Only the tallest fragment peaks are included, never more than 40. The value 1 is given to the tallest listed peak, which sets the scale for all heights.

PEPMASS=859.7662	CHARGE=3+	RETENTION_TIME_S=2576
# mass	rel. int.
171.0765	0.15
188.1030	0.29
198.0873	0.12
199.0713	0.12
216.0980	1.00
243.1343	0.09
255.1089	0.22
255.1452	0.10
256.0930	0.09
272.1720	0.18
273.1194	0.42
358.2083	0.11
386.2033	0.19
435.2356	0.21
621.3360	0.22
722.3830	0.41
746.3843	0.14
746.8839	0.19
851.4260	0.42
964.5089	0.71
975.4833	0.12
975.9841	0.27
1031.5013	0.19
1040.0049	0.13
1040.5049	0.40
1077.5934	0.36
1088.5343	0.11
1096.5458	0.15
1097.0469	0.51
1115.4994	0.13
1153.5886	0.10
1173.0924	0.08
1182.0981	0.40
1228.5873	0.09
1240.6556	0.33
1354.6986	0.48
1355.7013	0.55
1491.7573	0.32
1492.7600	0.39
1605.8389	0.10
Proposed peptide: NTGLLESEELHNYILETSVYPR 0.99
Formula: C114H177N29O39; Monoisotopic mass: 2576.2758 Da; Explained intensity: 81%; Protein: Caffeoyl-CoA O-methyltransferase (BVRB_004790, A0A0J8B3S8); Residues: 11-32; Protein's organism: Beta vulgaris; Measured neutral mass: 2576.277 Da; Residues whose order the peaks leave open: N1-T2, S7-L10, S18-V19, P21-R22
Peak identities: 216.0980 (b2) | 964.5089 (y8) | 1355.7013 (y11 isotope) | 1354.6986 (y11) | 273.1194 (b3) | 851.4260 (y7) | 722.3830 (y6) | 1492.7600 (y12 isotope) | 1077.5934 (y9) | 1240.6556 (y10) | 1491.7573 (y12) | 188.1030 (a2) | 975.9841 (y16²⁺ isotope) | 621.3360 (y5) | 255.1089 (b3-H2O) | 435.2356 (y3) | 386.2033 (b4) | 1031.5013 (y17-NH3²⁺) | 746.8839 (y12²⁺ isotope) | 272.1720 (y2) | 1096.5458 (y18²⁺) | 746.3843 (y12²⁺) | 1040.0049 (y17²⁺) | 975.4833 (y16²⁺) | 199.0713 (b2-NH3) | 198.0873 (b2-H2O) | 358.2083 (a4) | 255.1452 (y2-NH3) | 243.1343 (int LE) | 256.0930 (b3-NH3) | 1173.0924 (y20-NH3²⁺)

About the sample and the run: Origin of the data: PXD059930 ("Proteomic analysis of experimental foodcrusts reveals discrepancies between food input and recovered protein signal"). Salmon, beef fat and beetroot were mixed in 20% steps (21 mixtures), cooked repeatedly in ceramic vessels and the charred foodcrust was sampled after the 1st, 5th and 9th cooking and after 52 days of burial. Proteomics tested how well the recovered proteins reflect the food input. This deposit holds a few food reference runs and a foodcrust run. Protein cleavage by trypsin. Data were collected with HCD fragmentation on Orbitrap Fusion.